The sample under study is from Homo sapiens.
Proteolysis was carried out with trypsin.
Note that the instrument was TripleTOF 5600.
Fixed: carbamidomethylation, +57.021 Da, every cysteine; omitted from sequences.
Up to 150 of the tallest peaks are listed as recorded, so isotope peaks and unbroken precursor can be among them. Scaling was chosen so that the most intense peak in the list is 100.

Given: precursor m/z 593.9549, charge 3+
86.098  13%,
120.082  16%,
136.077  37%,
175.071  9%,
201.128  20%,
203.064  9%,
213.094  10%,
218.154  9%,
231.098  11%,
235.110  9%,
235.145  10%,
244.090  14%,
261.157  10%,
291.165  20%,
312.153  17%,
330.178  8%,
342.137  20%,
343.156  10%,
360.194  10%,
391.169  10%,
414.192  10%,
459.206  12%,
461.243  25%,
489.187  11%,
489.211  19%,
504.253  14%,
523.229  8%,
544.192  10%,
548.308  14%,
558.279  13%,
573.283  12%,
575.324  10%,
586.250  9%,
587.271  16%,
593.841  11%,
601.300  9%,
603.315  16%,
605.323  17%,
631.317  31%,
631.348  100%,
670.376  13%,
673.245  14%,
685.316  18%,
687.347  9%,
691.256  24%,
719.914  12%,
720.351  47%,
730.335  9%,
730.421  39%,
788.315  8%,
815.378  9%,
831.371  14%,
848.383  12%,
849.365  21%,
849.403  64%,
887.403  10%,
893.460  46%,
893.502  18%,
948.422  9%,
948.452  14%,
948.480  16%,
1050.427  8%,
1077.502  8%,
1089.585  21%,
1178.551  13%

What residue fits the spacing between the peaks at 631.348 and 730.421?
The gap comes to 99.073. The residue that fits is valine (V), residue mass 99.068.

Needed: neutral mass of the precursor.
1778.843 Da, i.e. (m/z − 1.00728) × 3.

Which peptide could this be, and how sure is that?
DSPDEFPVYVGINEAK
Probability: 0.99

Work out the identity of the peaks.
* 218.154 = y2
* 461.243 = y4
* 631.348 = y6
* 730.421 = y7
* 893.460 = y8
* 1089.585 = y10
* 203.064 = b2
* 544.192 = b5
* 691.256 = b6
* 788.315 = b7
* 1050.427 = b9
* 201.128 = y2-NH3
* 673.245 = b6-H2O
* 175.071 = a2
* 360.194 = internal PVY
* 586.250 = internal PDEFP
* 86.098 = immonium L/I
* 120.082 = immonium F
* 136.077 = immonium Y

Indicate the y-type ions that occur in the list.
y2, y4, y6, y7, y8 and y10.

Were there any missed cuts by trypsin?
No.

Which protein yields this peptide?
Histone PARylation factor 1 (HPF1, Q9NWY4), residues 134 to 149.

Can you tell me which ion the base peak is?
At m/z 631.348 the ion is y6, which denotes the last 6 residues (GINEAK), charge 1+.